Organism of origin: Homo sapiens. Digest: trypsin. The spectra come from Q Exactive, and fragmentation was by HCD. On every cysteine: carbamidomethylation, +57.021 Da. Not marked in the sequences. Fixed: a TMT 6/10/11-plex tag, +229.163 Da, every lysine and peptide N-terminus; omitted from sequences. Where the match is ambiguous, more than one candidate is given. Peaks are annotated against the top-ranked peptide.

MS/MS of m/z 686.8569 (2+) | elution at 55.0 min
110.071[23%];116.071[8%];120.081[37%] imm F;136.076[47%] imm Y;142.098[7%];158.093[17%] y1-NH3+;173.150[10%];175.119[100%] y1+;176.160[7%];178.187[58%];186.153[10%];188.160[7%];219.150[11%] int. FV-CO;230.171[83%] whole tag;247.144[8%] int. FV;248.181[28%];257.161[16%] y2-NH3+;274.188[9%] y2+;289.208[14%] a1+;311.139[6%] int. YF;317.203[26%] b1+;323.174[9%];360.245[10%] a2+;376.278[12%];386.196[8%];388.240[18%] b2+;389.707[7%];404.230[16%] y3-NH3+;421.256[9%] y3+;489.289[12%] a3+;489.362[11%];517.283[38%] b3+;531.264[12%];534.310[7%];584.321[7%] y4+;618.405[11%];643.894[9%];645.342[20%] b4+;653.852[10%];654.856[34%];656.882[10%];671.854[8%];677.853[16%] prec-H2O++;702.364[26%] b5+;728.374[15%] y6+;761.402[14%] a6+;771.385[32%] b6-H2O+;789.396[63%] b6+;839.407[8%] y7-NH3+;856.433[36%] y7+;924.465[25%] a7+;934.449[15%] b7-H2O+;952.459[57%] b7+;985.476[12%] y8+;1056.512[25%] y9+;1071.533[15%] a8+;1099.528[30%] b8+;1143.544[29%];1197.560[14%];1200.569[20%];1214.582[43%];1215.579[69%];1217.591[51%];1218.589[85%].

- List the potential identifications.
  #1 SAEQGSYFVR [confident, 99%]

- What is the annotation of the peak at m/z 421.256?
  m/z 421.256 corresponds to y3+, i.e. the last 3 residues (FVR), charge 1+.

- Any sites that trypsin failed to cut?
  None present.

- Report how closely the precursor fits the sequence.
  m/z calculated: 686.8566. Resulting error: +0.5 ppm.

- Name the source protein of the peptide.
  Perilipin-4 (PLIN4, Q96Q06), residues 1185 to 1194.